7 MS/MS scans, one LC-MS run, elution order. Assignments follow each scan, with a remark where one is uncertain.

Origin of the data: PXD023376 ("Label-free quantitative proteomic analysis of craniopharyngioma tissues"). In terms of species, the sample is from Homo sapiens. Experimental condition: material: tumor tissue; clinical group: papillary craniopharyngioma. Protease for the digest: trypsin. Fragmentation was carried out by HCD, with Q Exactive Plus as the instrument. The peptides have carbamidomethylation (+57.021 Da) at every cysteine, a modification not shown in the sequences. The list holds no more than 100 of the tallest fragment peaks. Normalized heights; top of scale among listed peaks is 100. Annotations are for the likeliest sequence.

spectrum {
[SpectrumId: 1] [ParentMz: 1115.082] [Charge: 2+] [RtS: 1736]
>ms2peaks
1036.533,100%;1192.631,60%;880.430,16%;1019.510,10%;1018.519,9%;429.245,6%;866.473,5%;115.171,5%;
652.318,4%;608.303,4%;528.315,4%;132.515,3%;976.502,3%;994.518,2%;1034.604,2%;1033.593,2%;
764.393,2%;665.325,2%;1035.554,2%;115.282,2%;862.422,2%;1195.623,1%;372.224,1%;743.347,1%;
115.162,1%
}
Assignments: nothing assigned
Potential peptides: unidentified

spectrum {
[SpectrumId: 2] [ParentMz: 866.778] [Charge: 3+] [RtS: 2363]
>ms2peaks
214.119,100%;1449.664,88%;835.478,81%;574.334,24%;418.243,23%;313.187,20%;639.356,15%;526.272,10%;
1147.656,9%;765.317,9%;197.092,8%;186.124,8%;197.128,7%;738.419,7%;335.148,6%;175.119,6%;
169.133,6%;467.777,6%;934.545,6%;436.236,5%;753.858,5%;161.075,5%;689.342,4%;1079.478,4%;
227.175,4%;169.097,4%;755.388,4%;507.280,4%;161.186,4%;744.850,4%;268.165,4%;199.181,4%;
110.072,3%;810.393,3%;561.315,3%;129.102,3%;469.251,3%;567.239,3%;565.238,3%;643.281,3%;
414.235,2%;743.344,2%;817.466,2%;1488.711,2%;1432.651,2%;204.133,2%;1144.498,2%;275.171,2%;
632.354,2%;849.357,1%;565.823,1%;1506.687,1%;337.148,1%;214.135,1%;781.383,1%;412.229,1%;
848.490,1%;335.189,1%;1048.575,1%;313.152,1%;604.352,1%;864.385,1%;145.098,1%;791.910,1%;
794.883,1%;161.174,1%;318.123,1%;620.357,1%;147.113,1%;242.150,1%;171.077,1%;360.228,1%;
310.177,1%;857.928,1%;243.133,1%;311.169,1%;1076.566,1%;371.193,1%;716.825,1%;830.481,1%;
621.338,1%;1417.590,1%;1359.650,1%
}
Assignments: nothing assigned
Potential peptides: no confident match

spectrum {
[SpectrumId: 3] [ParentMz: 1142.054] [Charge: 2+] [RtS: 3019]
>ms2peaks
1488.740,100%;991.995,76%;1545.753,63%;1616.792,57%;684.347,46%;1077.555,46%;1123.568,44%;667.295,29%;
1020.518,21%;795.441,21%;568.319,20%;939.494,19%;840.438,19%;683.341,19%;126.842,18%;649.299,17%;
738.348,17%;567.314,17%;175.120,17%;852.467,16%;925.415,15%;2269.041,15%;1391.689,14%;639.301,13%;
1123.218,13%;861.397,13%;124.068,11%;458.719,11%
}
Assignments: 795.44 -> y8+ | 852.47 -> y9+ | 1077.56 -> y12+ | 1391.69 -> y16+ | 1488.74 -> y17+ | 1545.75 -> y18+ | 1616.79 -> y19+ | 992.00 -> y23++ | 1020.52 -> y24++ | 667.30 -> b8+ | 738.35 -> b9+ | 568.32 -> y6-NH3+ | 649.30 -> b8-H2O+
Potential peptides:
1. GEGGPP(ox)GVAGPP(ox)GGSGPAGPP(ox)GPQGVK, very low, 30%

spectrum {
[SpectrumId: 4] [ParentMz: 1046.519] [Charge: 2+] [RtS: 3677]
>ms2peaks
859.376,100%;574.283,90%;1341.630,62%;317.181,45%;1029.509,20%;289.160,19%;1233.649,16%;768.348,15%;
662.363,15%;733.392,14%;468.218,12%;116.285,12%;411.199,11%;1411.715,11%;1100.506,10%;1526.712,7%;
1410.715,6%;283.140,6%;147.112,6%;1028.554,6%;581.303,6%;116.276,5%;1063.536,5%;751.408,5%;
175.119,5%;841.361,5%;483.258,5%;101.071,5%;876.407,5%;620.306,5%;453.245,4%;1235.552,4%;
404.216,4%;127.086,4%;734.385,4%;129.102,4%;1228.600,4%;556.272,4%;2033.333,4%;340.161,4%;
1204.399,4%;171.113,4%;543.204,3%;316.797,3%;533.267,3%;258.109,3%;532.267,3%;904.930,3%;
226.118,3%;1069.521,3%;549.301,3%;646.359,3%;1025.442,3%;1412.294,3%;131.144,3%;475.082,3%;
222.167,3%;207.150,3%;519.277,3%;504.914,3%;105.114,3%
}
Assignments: 147.11 -> y1+ | 317.18 -> y3+ | 404.22 -> y4+ | 574.28 -> y6+ | 859.38 -> y9+ | 1100.51 -> y12+ | 1228.60 -> y14+ | 1341.63 -> y15+ | 1526.71 -> y17+ | 876.41 -> y19++ | 904.93 -> y20++ | 171.11 -> b2+ | 751.41 -> b8+ | 1063.54 -> b12+ | 1233.65 -> b14+ | 129.10 -> y1-H2O+ | 556.27 -> y6-H2O+ | 841.36 -> y9-H2O+ | 549.30 -> b6-NH3+ | 733.39 -> b8-H2O+ | 734.39 -> b8-NH3+ | 226.12 -> internal PQ | 258.11 -> internal P(ox)GS | 283.14 -> internal GPQ | 340.16 -> internal GPQG | 411.20 -> internal PQGQ | 483.26 -> internal P(ox)GAAGI | 543.20 -> internal P(ox)GDP(ox)GS | 101.07 -> Imm-Q
Potential peptides:
1. GLLGPQGQP(ox)GAAGIP(ox)GDP(ox)GSP(ox)GK, medium, 70%

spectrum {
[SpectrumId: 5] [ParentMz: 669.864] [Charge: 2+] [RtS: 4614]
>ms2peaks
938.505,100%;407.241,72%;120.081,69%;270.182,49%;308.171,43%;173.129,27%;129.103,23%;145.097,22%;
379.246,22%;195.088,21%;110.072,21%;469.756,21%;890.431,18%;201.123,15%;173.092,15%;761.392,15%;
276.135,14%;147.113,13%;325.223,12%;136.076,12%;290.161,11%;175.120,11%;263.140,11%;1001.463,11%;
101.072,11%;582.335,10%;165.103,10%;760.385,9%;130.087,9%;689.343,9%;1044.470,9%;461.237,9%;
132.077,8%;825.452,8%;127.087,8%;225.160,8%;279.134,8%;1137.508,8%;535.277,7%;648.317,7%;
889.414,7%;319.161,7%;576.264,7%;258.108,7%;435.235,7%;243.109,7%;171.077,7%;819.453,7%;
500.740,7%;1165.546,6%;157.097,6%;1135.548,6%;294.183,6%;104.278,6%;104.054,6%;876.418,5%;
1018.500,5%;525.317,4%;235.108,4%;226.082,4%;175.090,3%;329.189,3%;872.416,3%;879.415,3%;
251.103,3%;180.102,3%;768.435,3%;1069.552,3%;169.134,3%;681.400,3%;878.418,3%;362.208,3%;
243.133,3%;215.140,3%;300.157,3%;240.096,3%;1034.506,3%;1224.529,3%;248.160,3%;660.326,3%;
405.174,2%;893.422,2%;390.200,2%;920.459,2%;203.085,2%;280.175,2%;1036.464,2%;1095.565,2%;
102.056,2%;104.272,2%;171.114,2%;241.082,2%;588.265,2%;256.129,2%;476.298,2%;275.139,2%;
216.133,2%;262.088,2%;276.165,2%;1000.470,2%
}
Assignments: 175.12 -> y1+ | 329.19 -> y3+ | 525.32 -> y5+ | 582.34 -> y6+ | 681.40 -> y7+ | 768.44 -> y8+ | 825.45 -> y9+ | 938.51 -> y10+ | 469.76 -> y10++ | 1069.55 -> y11+ | 535.28 -> y11++ | 157.10 -> b2+ | 270.18 -> b3+ | 461.24 -> y10-NH3++ | 129.10 -> a2+ | 240.10 -> internal P(ox)GS-H2O | 258.11 -> internal P(ox)GS | 104.05 -> Imm-M
Potential peptides:
1. VGLMP(ox)GSVGPVGPR, fairly high, 90%
Theoretical neutral mass: 1337.7126 Da | Share of listed intensity explained: 27% | Organism: Homo sapiens | Residues the ladder does not order: V1-G2, P10-V11, G12-P13

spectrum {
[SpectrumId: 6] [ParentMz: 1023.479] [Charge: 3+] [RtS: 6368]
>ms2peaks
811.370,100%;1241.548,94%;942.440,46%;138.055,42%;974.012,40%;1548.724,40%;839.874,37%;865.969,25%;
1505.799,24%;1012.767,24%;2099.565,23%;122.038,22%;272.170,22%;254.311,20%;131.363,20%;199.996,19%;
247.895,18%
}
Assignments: 272.17 -> y2+ | 942.44 -> y10+ | 1241.55 -> y13+ | 811.37 -> y17++ | 839.87 -> y18++
Potential peptides:
1. GLP(ox)GPPGAP(ox)GPQGFQGPPGEP(ox)GEPGASGPM(ox)GPR, very low, 10%
2. GLP(ox)GPP(ox)GAPGPQGFQGPPGEP(ox)GEPGASGPM(ox)GPR, very low, 10%
3. GLP(ox)GP(ox)PGAPGPQGFQGPPGEP(ox)GEP(ox)GASGPMGPR, very low, 10%

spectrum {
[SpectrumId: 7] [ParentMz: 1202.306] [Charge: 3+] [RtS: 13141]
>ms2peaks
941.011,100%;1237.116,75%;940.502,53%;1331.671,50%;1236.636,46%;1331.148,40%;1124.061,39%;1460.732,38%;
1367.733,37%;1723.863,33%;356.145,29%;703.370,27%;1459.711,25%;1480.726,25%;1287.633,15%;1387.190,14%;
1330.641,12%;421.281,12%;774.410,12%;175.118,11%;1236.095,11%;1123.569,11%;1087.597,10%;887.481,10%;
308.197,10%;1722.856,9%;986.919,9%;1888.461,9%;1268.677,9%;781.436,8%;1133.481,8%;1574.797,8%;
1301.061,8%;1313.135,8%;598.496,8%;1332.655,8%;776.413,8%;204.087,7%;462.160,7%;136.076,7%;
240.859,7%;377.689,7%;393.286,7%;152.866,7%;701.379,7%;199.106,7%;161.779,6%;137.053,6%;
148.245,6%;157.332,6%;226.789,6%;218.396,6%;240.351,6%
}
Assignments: 175.12 -> y1+ | 703.37 -> y6+ | 774.41 -> y7+ | 887.48 -> y8+ | 1087.60 -> y10+ | 1331.67 -> y12+ | 1459.71 -> y14+ | 940.50 -> y18++ | 781.44 -> b7+ | 1268.68 -> b11+ | 1367.73 -> b12+ | 1722.86 -> b15+ | 308.20 -> internal PPL | 356.15 -> internal PEE | 421.28 -> internal PPLL | 136.08 -> Imm-Y | 941.01 -> y18++ isotope | 1723.86 -> b15+ isotope
Potential peptides:
1. LQALFAHPLYNVPEEPPLLGAEDSLLASQEALR via the M+3 peak, fairly high, 90%
Theoretical neutral mass: 3600.8828 Da | Share of listed intensity explained: 48% | Organism: Homo sapiens | Residues the ladder does not order: L1-H7, P8-N11, P13-E15, P16-L19, G20-A21, E22-D23, S24-L25, S28-L32